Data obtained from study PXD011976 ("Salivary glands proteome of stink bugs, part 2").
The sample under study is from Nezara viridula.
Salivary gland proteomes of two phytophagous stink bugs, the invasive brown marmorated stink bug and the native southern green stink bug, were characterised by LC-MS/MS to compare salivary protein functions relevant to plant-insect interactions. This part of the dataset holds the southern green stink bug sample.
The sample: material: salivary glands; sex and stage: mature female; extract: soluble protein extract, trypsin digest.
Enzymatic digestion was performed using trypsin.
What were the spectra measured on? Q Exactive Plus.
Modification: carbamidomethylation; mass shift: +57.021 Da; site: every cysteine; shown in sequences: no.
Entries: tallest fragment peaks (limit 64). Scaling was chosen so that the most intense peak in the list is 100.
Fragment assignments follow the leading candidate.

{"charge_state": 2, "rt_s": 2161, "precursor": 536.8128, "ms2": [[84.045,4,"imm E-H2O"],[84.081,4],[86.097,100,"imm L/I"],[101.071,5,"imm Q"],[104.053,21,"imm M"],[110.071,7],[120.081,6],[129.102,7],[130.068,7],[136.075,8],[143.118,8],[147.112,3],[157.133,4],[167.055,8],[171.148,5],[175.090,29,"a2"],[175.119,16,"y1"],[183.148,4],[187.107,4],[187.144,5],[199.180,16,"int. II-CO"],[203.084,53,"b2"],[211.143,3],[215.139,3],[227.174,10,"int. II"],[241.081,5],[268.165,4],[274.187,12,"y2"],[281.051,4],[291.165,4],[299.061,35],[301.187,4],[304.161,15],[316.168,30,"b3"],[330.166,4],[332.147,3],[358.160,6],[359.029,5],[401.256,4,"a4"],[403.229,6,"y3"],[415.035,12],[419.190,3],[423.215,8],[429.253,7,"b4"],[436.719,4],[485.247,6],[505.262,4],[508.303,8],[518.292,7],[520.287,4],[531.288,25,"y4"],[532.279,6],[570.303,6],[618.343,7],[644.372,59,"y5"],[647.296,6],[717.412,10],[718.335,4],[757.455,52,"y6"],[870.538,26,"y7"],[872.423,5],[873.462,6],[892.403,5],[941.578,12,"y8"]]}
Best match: MAIILQEVR
Confidence in the match: 99%
Next best: none
Elemental formula: C47H85N13O13S
Monoisotopic mass: 1071.6111 Da
Precursor mass error: -0.0 ppm
Intensity explained: 63%
Bond coverage: 8 of 8
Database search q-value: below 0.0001
Taxon: Nezara viridula